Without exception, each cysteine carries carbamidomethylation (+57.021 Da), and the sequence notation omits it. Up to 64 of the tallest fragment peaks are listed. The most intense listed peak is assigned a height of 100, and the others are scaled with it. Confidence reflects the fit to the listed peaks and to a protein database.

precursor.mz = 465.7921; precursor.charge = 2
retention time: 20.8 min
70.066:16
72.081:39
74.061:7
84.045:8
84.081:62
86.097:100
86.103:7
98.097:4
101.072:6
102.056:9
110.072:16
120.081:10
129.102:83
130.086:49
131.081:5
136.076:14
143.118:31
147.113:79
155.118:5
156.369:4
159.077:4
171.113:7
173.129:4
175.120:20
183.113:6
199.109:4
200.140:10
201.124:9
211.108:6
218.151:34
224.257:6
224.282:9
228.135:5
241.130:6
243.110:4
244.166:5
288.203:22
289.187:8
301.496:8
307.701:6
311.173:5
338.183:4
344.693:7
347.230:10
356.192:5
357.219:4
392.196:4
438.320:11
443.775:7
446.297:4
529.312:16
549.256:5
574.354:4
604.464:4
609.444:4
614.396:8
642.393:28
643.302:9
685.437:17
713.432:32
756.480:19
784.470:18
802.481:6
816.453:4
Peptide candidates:
- TRVTALAAK | confident
PTMs: none
Calculated mass: 929.5658 Da
Precursor error: +4.1 ppm
Bond coverage: 5 of 8
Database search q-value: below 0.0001
Order taken from the database: T1-V3, T4-A5
Fragment annotation: imm V 72.081, a1 74.061, imm K-NH3 84.081, imm L/I 86.097, y1-H2O 129.102, y1-NH3 130.086, y1 147.113, y2-H2O 200.140, y2-NH3 201.124, y2 218.151, b2-NH3 241.130, y3 289.187, b3 357.219, b5 529.312, y6 574.354, a6 614.396, b6 642.393, a7 685.437, b7 713.432, b8 784.470
Another precursor seems to contribute: INQQVTVK (2+), giving b2 228.135, y3 347.230, b3 356.192, y4 446.297, y7 816.453

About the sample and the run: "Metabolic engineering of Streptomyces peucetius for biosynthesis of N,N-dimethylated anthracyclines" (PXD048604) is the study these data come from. Sample source (organism): Streptomyces peucetius subsp. caesius. The protein sample was treated with trypsin for digestion. Acquisition details: instrument Q Exactive HF, fragmentation HCD.